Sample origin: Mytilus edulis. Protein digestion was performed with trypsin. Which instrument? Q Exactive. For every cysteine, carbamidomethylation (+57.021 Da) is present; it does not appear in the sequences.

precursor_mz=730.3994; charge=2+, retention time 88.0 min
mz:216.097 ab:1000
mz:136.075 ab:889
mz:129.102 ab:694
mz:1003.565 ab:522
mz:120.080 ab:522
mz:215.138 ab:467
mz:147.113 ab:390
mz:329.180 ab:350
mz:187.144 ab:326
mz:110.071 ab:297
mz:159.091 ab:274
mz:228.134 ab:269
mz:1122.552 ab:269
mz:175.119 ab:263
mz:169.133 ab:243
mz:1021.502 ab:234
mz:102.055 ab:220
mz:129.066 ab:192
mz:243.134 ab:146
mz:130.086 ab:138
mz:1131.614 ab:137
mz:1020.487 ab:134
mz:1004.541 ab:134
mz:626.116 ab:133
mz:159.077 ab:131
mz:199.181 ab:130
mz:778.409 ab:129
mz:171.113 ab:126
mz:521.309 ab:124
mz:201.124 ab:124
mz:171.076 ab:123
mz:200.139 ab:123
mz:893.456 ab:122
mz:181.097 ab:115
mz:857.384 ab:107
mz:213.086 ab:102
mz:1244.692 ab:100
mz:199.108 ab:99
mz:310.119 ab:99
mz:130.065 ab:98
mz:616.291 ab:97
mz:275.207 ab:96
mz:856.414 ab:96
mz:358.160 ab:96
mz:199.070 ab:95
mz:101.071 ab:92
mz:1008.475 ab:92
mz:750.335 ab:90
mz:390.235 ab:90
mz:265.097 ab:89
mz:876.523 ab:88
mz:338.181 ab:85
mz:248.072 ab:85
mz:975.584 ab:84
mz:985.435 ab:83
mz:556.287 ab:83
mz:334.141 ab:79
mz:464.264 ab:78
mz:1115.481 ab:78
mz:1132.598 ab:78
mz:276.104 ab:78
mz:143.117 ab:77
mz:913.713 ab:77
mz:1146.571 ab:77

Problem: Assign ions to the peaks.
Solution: 147.113 -> y1 +K | 275.207 -> y2 +K | 390.235 -> y3 +D | 1003.565 -> y8 | 1131.614 -> y9 +Q | 1244.692 -> y10 +L | 216.097 -> b2 +TN | 329.180 -> b3 +L | 129.102 -> y1-H2O | 130.086 -> y1-NH3 | 199.070 -> b2-NH3 | 101.071 -> immonium Q | 159.091 -> immonium W

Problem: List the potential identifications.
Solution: TNLQSWLNLDKK
How sure: near certain

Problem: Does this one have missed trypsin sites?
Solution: 1 missed, following K11.